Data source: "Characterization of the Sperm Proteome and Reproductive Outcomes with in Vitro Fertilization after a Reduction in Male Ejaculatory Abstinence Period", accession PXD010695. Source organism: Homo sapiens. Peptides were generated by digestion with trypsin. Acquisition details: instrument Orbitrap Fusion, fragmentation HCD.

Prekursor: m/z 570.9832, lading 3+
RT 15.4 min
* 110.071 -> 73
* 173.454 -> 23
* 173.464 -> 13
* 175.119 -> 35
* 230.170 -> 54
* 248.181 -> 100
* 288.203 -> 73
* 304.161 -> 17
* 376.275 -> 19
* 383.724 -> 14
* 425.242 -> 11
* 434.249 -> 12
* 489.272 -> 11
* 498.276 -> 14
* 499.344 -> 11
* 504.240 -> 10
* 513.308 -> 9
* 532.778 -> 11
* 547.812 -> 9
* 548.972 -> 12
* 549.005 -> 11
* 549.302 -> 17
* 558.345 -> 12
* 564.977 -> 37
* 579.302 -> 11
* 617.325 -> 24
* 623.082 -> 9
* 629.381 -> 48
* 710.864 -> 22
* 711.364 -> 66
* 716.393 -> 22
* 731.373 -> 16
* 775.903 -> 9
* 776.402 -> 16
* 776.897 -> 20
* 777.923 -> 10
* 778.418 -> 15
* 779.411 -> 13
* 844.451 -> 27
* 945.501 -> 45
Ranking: {"(+229.16)-AGVTAHTQVLAEER": "firm"}
Chemical formula: C70[13C]4H124N21[15N]O24; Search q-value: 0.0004; From protein: Semaphorin-3B (SEMA3B, Q13214); Location: 608-621; Taxon: Homo sapiens
Fragment annotation: 175.12 is y1 | 304.16 is y2 | 504.24 is y4 | 617.33 is y5 | 716.39 is y6 | 844.45 is y7 | 945.50 is y8 | 558.35 is b4 | 629.38 is b5 | 383.72 is b6++ | 434.25 is b7++ | 498.28 is b8++ | 547.81 is b9++ | 532.78 is y9-H2O++ | 425.24 is b7-H2O++ | 489.27 is b8-H2O++ | 564.98 is precursor-H2O+++ | 110.07 is imm H | 230.17 is tag ion